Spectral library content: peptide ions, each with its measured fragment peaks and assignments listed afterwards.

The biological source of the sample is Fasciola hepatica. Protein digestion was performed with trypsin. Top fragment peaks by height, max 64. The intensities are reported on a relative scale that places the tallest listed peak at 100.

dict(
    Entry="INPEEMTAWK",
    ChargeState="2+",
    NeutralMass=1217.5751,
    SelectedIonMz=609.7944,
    mz_values=np.array([183.116,186.094,211.107,215.150,228.133,235.111,245.159,333.199,335.159,415.181,430.243,440.257,454.214,462.231,496.244,496.729,531.293,533.298,575.317,603.984,636.305,644.371,644.401,653.384,659.279,661.308,688.414,745.320,757.435,757.464,757.492,758.464,763.377,765.355,780.390,789.440,841.488,868.498,885.518,887.478,894.390,947.602,974.456,977.559,984.567,988.370,991.410,991.447,991.475,992.506,1034.535,1105.481,1116.479,1218.635,1481.637]),
    intensity_values=np.array([3.3,3.3,7.7,2.5,27.7,16.5,2.5,8.0,3.6,5.8,17.6,14.3,4.4,5.8,6.6,10.2,18.7,4.7,8.8,3.6,4.4,20.0,5.5,4.7,4.4,3.6,4.7,3.9,13.2,6.6,6.6,8.8,12.1,10.5,4.7,4.4,3.6,4.7,17.1,6.9,6.9,3.6,3.3,3.3,3.3,3.3,9.9,100.0,24.7,4.4,13.2,2.5,6.1,24.2,2.2]),
    annotation=["","","b2-NH3","","b2","","","y2","","","","","","","","","","","","","y5","","","","","","","","","","","","","y6","","","","","","","y7","","","","","","","y8","","","","y9","","",""]
)
P(correct): 99%

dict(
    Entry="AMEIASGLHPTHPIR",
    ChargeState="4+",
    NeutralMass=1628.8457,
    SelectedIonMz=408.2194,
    mz_values=np.array([104.054,110.072,127.086,157.133,175.090,175.122,185.130,197.128,203.085,215.139,225.124,233.098,235.119,243.134,251.154,261.091,288.204,296.159,308.172,332.128,367.210,368.233,385.253,385.256,389.884,395.199,420.232,422.197,438.245,466.241,505.289,522.322,548.808,579.329,594.349,623.352,623.375,649.866,690.356,702.398,703.397,708.364,714.394,720.415,801.402,857.471,857.474,858.498,970.555,992.543,1027.572,1027.577,1114.611,1114.615,1167.640,1185.650,1185.656,1298.733,1298.763,1391.754,1409.766,1427.779,1558.817,1629.853]),
    intensity_values=np.array([2.5,6.9,30.4,2.5,31.7,2.6,2.5,11.7,18.9,22.8,5.4,2.7,3.4,6.3,1.8,7.8,1.9,4.7,4.0,11.1,3.4,3.3,2.0,22.3,1.7,5.7,3.1,2.8,7.7,9.2,1.7,6.5,2.1,2.2,2.5,2.5,4.7,5.2,1.9,2.0,2.1,1.8,2.5,94.1,1.9,11.5,9.3,2.4,3.2,1.7,18.9,2.1,53.1,11.1,7.8,100.0,21.2,13.7,7.0,4.7,68.8,12.7,11.4,25.4]),
    annotation=["imm M","imm H","","int(IA-CO)","a2","y1","int(IA)","","b2","int(EI-CO)","int(EI-H2O)","int(ME-CO)","int(HP)","int(EI)","","int(ME)","y2","","int(GLH)","b3","","y3-NH3","","y3","","","y7-H2O^2","","","","y4-NH3","y4","y10-H2O^2","","","","","y12^2","","y6-H2O","y6-NH3","","y13^2","y6","","","y7","","y8","","","y9","y10","","y11-H2O","y11","","y12","","","y13-H2O","y13","y14","p"]
)
P(correct): 99%